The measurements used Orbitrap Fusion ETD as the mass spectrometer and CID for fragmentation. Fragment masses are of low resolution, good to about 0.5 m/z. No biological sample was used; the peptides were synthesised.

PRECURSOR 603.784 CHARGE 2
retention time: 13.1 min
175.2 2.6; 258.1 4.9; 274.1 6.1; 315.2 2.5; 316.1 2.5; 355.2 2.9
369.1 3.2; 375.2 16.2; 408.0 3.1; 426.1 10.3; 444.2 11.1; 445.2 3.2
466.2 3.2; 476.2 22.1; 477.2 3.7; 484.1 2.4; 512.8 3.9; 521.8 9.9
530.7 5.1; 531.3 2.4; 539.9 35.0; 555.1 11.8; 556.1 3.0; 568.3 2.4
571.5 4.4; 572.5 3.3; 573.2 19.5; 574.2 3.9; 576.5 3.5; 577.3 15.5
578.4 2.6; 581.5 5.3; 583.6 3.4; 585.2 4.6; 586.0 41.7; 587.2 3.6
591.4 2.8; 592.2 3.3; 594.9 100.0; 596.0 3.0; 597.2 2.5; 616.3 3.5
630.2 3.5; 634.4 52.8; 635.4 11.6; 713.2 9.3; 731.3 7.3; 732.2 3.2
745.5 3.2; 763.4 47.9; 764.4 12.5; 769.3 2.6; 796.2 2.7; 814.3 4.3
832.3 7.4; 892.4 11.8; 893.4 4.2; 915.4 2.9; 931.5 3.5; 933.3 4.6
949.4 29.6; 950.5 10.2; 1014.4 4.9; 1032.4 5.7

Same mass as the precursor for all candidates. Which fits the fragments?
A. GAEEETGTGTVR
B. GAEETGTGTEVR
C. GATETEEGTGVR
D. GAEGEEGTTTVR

GAEGEEGTTTVR, choice D. How many b and y ions match? 9 for A, 7 for B, 5 for C and 19 for D.

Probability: 99%
Assignments:
| m/z | ion |
|---|---|
| 175.2 | y1 |
| 258.1 | b3 |
| 274.1 | y2 |
| 315.2 | b4 |
| 375.2 | y3 |
| 426.1 | b5-H2O |
| 444.2 | b5 |
| 445.2 | b5 M+1 |
| 476.2 | y4 |
| 477.2 | y4 M+1 |
| 539.9 | y10(2+) |
| 555.1 | b6-H2O |
| 556.1 | b6-H2O M+1 |
| 573.2 | b6 |
| 574.2 | b6 M+1 |
| 577.3 | y5 |
| 578.4 | y5 M+1 |
| 594.9 | p-H2O(2+) |
| 616.3 | y6-H2O |
| 630.2 | b7 |
| 634.4 | y6 |
| 635.4 | y6 M+1 |
| 713.2 | b8-H2O |
| 731.3 | b8 |
| 732.2 | b8 M+1 |
| 763.4 | y7 |
| 764.4 | y7 M+1 |
| 814.3 | b9-H2O |
| 832.3 | b9 |
| 892.4 | y8 |
| 893.4 | y8 M+1 |
| 915.4 | b10-H2O |
| 931.5 | y9-H2O |
| 933.3 | b10 |
| 949.4 | y9 |
| 950.5 | y9 M+1 |
| 1014.4 | b11-H2O |
| 1032.4 | b11 |